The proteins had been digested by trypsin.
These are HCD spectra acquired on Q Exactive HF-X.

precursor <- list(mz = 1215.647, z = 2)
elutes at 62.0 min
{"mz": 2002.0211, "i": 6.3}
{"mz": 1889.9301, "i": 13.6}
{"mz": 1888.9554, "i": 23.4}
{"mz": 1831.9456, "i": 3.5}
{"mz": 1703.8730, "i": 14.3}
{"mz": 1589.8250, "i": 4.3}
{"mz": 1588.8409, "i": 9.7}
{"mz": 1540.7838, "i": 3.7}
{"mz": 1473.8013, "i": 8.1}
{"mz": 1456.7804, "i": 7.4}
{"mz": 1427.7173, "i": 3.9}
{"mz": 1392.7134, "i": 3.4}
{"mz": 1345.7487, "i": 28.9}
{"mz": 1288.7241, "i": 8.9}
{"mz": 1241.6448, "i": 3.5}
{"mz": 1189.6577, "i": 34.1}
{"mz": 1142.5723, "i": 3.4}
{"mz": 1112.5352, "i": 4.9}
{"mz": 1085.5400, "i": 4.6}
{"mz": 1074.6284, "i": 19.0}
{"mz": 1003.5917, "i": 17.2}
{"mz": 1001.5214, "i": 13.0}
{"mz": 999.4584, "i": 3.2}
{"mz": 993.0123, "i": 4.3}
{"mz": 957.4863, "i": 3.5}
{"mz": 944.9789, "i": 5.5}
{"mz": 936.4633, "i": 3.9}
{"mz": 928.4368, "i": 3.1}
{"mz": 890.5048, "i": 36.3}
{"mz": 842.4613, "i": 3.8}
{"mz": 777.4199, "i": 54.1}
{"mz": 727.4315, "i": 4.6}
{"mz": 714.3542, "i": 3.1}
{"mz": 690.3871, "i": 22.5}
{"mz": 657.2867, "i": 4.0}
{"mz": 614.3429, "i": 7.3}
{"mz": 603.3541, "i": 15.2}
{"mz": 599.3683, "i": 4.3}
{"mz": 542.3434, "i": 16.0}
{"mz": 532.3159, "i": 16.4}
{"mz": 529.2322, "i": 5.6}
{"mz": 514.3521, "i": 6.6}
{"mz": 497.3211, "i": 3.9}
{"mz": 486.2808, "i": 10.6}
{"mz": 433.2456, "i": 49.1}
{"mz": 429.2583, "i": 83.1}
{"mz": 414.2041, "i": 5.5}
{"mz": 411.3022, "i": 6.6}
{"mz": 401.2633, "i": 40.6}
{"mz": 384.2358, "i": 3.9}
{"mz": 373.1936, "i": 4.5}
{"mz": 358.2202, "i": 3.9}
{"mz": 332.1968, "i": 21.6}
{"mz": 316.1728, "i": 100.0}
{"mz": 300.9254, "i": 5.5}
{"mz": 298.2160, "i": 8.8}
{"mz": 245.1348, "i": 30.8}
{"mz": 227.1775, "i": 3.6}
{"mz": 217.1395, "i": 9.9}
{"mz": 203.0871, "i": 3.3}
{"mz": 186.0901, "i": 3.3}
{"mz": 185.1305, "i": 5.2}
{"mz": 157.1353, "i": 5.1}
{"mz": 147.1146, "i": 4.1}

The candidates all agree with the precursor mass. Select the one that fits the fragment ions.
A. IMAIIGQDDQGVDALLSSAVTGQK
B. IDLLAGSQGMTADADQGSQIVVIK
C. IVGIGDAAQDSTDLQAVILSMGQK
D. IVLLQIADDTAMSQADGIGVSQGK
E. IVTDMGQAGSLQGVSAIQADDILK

(A)
Looking at matched b and y ions, we get 30 for A, 1 for B, 2 for C, 2 for D and 3 for E.

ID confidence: 99%
Interpreted peaks:
147.1146  y1+
332.1968  y3+
433.2456  y4+
532.3159  y5+
603.3541  y6+
690.3871  y7+
777.4199  y8+
890.5048  y9+
1003.5917  y10+
1074.6284  y11+
1189.6577  y12+
1288.7241  y13+
1345.7487  y14+
1473.8013  y15+
1588.8409  y16+
1703.8730  y17+
1888.9554  y19+
944.9789  y19++
2002.0211  y20+
1001.5214  y20++
245.1348  b2+
316.1728  b3+
429.2583  b4+
542.3434  b5+
599.3683  b6+
727.4315  b7+
842.4613  b8+
957.4863  b9+
1085.5400  b10+
1142.5723  b11+
1241.6448  b12+
1540.7838  b15+
1456.7804  y15-NH3+
936.4633  y19-NH3++
993.0123  y20-NH3++
217.1395  a2+
401.2633  a4+
514.3521  a5+
157.1353  internal AI-CO
185.1305  internal AI
186.0901  internal GQ
203.0871  internal MA
227.1775  internal II
298.2160  internal AII
414.2041  internal IGQD